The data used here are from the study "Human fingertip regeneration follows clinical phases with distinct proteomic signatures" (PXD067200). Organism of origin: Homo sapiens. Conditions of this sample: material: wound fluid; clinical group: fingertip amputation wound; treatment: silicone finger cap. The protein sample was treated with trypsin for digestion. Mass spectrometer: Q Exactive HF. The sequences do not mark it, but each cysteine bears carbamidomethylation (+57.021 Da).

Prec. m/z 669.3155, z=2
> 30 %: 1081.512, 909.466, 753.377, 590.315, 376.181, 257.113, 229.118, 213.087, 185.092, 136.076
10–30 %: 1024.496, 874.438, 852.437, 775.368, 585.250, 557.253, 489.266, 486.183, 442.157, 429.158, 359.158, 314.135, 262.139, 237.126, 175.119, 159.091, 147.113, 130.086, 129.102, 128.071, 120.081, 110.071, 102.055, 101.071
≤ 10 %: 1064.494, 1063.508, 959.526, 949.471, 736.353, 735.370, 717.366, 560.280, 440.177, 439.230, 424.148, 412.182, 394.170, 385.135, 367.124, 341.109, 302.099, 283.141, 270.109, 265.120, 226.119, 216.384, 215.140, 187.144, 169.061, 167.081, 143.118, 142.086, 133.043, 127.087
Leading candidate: (+26.02)-TEGDGVYTLNDK [likely, 80%]
Measured neutral mass: 1336.616 Da
Assigned peaks: {"a2": 229.118, "y6": 753.377, "y10": 1081.512, "b2": 257.113, "y5": 590.315, "y3": 376.181, "Y immonium": 136.076, "y8": 909.466, "y1-H2O": 129.102, "y4": 489.266, "y1": 147.113, "b5": 486.183, "E immonium": 102.055, "b4": 429.158, "y1-NH3": 130.086, "y9": 1024.496, "y2": 262.139, "b6": 585.250, "a6": 557.253, "y7": 852.437, "b3": 314.135, "y3-NH3": 359.158, "b1": 128.071, "YT internal": 265.120, "TL internal": 215.140, "y10-NH3": 1064.494, "y10-H2O": 1063.508, "y6-NH3": 736.353, "TL-CO internal": 187.144, "y6-H2O": 735.370, "EGD internal": 302.099}